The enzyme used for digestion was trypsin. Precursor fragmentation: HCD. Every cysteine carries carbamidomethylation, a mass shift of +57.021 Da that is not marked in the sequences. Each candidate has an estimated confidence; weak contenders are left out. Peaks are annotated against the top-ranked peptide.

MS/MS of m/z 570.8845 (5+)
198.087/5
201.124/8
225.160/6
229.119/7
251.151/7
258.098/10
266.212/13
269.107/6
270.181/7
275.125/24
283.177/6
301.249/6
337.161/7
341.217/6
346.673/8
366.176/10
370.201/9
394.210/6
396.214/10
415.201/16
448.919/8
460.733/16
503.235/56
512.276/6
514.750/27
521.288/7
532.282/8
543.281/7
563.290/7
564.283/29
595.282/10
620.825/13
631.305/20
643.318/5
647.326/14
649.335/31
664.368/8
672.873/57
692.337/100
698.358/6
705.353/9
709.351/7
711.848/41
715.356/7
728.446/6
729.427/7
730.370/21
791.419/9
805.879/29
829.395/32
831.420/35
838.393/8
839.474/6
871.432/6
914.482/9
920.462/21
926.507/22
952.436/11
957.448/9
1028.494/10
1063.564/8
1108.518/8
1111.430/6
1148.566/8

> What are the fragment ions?
201.124 internal LS, 229.119 internal LD, 251.151 internal HL, 270.181 internal GLV, 275.125 b2, 337.161 internal AQH, 341.217 internal GLVA, 346.673 y6^2, 366.176 internal HLD, 370.201 b3-H2O, 415.201 y7^2, 503.235 b4, 514.750 y9^2, 564.283 y10^2, 595.282 y5, 620.825 y11^2, 647.326 b11^2, 649.335 y12^2, 692.337 y6, 705.353 y19^3, 711.848 b12^2, 805.879 b14^2, 829.395 y7, 957.448 y8, 1028.494 y9

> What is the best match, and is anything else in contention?
HHLDPHRLSAEEMGLVAQHPSAFDR, near certain

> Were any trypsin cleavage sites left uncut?
1 (after R7).

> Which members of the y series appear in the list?
y5, y6, y7, y8, y9, y10, y11, y12 and y19.

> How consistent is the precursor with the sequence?
Error in ppm: +2.9 (calculated m/z 570.8829).

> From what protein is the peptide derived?
B-cell lymphoma/leukemia 11B (BCL11B, Q9C0K0), residues 323 to 347.